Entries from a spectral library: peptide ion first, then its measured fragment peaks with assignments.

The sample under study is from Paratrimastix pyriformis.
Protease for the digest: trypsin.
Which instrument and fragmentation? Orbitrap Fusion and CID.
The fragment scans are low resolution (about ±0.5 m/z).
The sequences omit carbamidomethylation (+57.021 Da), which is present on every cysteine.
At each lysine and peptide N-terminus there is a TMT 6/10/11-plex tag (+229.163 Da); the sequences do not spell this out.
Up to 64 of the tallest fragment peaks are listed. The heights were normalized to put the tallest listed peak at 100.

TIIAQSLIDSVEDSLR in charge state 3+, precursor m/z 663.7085
288.07; 8 <y2> | 314.62; 14 | 375.36; 14 <y3> |
376.28; 9 | 413.48; 43 | 422.39; 37 <b6^2> |
446.35; 8 | 469.93; 100 | 478.99; 53 <b7^2> |
490.22; 31 <y4> | 491.27; 12 <y4+i> | 517.54; 9 <y9^2> |
535.29; 66 <b8^2> | 535.97; 32 | 541.66; 9 |
546.49; 8 | 557.45; 21 <b3> | 574.09; 12 <y10^2> |
588.96; 10 | 593.01; 11 <b9^2> | 600.94; 12 |
602.60; 8 | 617.80; 9 <y11^2> | 619.27; 70 <y5> |
620.36; 19 <y5+i> | 627.71; 11 | 629.47; 13 |
632.85; 8 | 636.38; 46 <b10^2> | 642.34; 8 |
646.18; 11 | 647.28; 67 | 651.50; 12 |
652.48; 67 | 655.12; 14 | 657.23; 11 |
677.19; 51 <b11-H2O^2> | 685.47; 8 | 686.47; 13 |
698.99; 10 | 700.51; 22 | 718.30; 12 <y6> |
750.02; 8 | 750.84; 21 | 756.35; 13 |
783.11; 9 | 805.38; 30 <y7> | 806.44; 13 <y7+i> |
825.65; 19 | 843.39; 13 | 844.41; 12 |
851.14; 9 | 852.01; 26 | 899.55; 19 |
902.44; 10 | 903.26; 11 | 908.46; 15 <b15^2> |
920.46; 60 <y8> | 921.47; 28 <y8+i> | 956.69; 11 <b7> |
957.51; 15 | 998.01; 18 | 1033.62; 23 <y9> |
1034.70; 20
P(correct): 0.99

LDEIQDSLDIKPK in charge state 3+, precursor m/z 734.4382
230.28; 7 | 343.28; 3 <b1> | 376.28; 9 <y1> |
386.27; 6 | 415.70; 3 | 455.25; 3 |
458.29; 14 <b2> | 459.42; 4 <b2+i> | 463.35; 16 <b6-H2O^2> |
464.38; 4 | 471.42; 5 | 472.49; 100 <b6^2> |
473.38; 44 | 474.42; 9 | 529.97; 8 <y5^2> |
562.35; 5 | 587.00; 11 | 620.57; 3 |
630.14; 56 <y7^2 or b9^2> | 663.58; 4 | 676.71; 6 |
677.40; 6 | 687.96; 4 | 700.36; 7 <b4> |
701.32; 3 <b4+i> | 702.81; 4 | 713.08; 4 |
714.03; 4 | 722.70; 9 | 726.30; 4 |
726.99; 3 | 728.52; 4 | 750.60; 4 |
770.27; 6 | 788.45; 4 | 789.56; 7 |
802.20; 3 | 802.82; 3 | 807.88; 5 |
808.53; 5 | 811.54; 7 <b5-NH3> | 812.28; 3 |
828.52; 4 <b5> | 830.55; 5 <y3> | 831.49; 3 <y3+i> |
851.58; 3 | 861.39; 19 | 865.32; 43 <b11^2> |
870.42; 3 | 872.86; 17 <y11^2> | 904.86; 3 |
913.75; 8 <b12^2> | 930.67; 9 | 943.56; 26 <b6 or y4> |
944.65; 16 | 987.19; 7 | 1015.35; 11 |
1022.66; 10 | 1024.17; 61 | 1025.25; 7 |
1058.86; 3 <y5> | 1258.80; 23 <y7> | 1259.77; 22 <y7+i> |
1260.59; 3
P(correct): 0.99

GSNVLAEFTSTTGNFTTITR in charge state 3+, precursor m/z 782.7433
276.29; 7 <y2> | 386.36; 3 | 389.27; 6 <y3> |
450.88; 7 | 490.32; 17 <y4> | 491.38; 4 <y4+i> |
524.43; 8 <b8^2> | 565.97; 4 | 574.96; 23 <b9^2> |
587.31; 4 <b4> | 591.34; 13 <y5> | 592.43; 4 <y5+i> |
600.29; 4 | 609.55; 13 <b10-H2O^2> | 650.93; 9 |
659.82; 8 <b11-H2O^2> | 660.46; 5 | 662.50; 3 |
688.64; 3 | 700.37; 5 <b5> | 701.60; 6 |
703.14; 10 | 710.63; 55 <b12-H2O^2> | 712.09; 12 |
719.69; 3 | 739.04; 18 <b13-H2O^2> | 742.31; 4 |
756.57; 3 | 759.22; 2 | 762.31; 5 |
765.27; 16 | 771.21; 100 | 852.51; 6 <y7> |
853.51; 4 <y7+i> | 878.30; 10 <b15^2> | 879.04; 27 |
892.52; 3 | 900.51; 10 <b7> | 901.62; 7 <b7+i> |
907.46; 6 | 908.41; 3 | 909.49; 23 <y8> |
910.50; 14 <y8+i> | 911.78; 3 | 920.56; 6 |
929.36; 21 | 955.81; 3 | 961.84; 3 |
970.82; 11 | 1010.51; 8 <y9> | 1011.54; 7 <y9+i> |
1018.51; 2 | 1026.93; 6 | 1027.76; 26 |
1036.45; 4 | 1047.35; 6 | 1048.58; 2 |
1087.19; 8 | 1111.65; 4 <y10> | 1112.70; 3 <y10+i> |
1148.73; 3 <b9> | 1149.71; 2 <b9+i> | 1198.68; 4 <y11> |
1199.74; 2 <y11+i>
P(correct): 0.99

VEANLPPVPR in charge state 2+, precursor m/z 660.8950
230.25; 45 | 255.28; 11 <y2-NH3> | 272.26; 12 <y2> |
273.27; 8 | 301.28; 33 <a1> | 302.15; 7 |
329.36; 20 <b1> | 376.37; 31 | 377.45; 11 |
378.74; 7 | 414.32; 24 | 415.31; 10 |
458.33; 35 <b2> | 468.35; 7 <y4> | 485.34; 21 |
486.30; 10 | 489.40; 16 | 490.33; 8 |
529.34; 12 <b3> | 546.17; 7 | 548.36; 9 <y5-NH3> |
565.34; 76 <y5> | 581.55; 6 | 586.32; 9 |
587.34; 7 | 620.31; 9 | 621.37; 8 |
638.83; 13 | 639.85; 7 | 643.33; 57 <b4> |
644.39; 7 <b4+i> | 652.12; 88 <parent-H2O^2> | 678.47; 12 <y6> |
700.41; 10 | 701.39; 10 | 724.39; 13 |
728.41; 14 | 734.39; 10 | 735.45; 9 |
756.43; 100 <b5> | 792.47; 19 <y7> | 819.10; 6 |
831.49; 9 | 832.46; 16 | 835.45; 16 <b6-H2O> |
836.46; 22 <b6-NH3> | 863.60; 50 <y8> | 906.47; 13 |
907.63; 28 | 944.49; 9 | 945.67; 22 |
992.61; 50 <y9> | 1019.55; 8 | 1020.65; 21 |
1021.75; 8 | 1049.73; 35 <b8> | 1091.70; 25 |
1148.74; 7 | 1161.79; 7 | 1162.74; 41 |
1163.79; 59 | 1164.73; 8 | 1165.76; 56 |
1166.87; 36
P(correct): 0.99

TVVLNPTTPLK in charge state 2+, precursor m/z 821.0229
287.25; 4 | 331.34; 16 <b1> | 332.28; 4 |
376.33; 25 <y1> | 377.31; 4 <y1+i> | 402.37; 5 <a2> |
412.38; 5 <b2-H2O> | 430.30; 35 <b2> | 431.28; 12 <b2+i> |
501.35; 7 <a3> | 528.57; 4 | 529.41; 64 <b3> |
530.41; 22 <b3+i> | 586.43; 79 <y3> | 587.46; 40 <y3+i> |
642.42; 63 <b4> | 643.53; 36 | 687.35; 13 <y4> |
688.38; 11 | 728.61; 11 <a5> | 744.07; 6 |
755.77; 5 | 756.54; 93 <b5> | 757.51; 66 |
758.61; 7 | 764.24; 6 | 788.49; 9 <y5> |
789.49; 6 | 791.05; 8 | 799.50; 31 |
803.65; 12 | 812.74; 80 | 814.29; 6 |
854.49; 4 | 867.50; 5 <y6-H2O> | 868.57; 6 <y6-NH3> |
885.58; 90 <y6> | 886.64; 100 | 954.65; 8 <b7> |
955.71; 8 | 982.71; 5 <y7-NH3> | 999.60; 35 <y7> |
1000.65; 50 | 1011.63; 7 | 1012.59; 6 |
1037.64; 9 <b8-H2O> | 1038.71; 10 <b8-NH3> | 1055.69; 16 <b8> |
1056.76; 23 | 1112.81; 23 <y8> | 1113.79; 37 |
1124.78; 4 <a9> | 1211.97; 12 <y9> | 1212.91; 19 |
1265.93; 4 <b10> | 1266.93; 7 | 1311.02; 4 |
1312.05; 8 | 1412.99; 5 | 1484.12; 6 |
1485.13; 4 | 1486.12; 5 | 1487.11; 16 |
1488.11; 11
P(correct): 0.99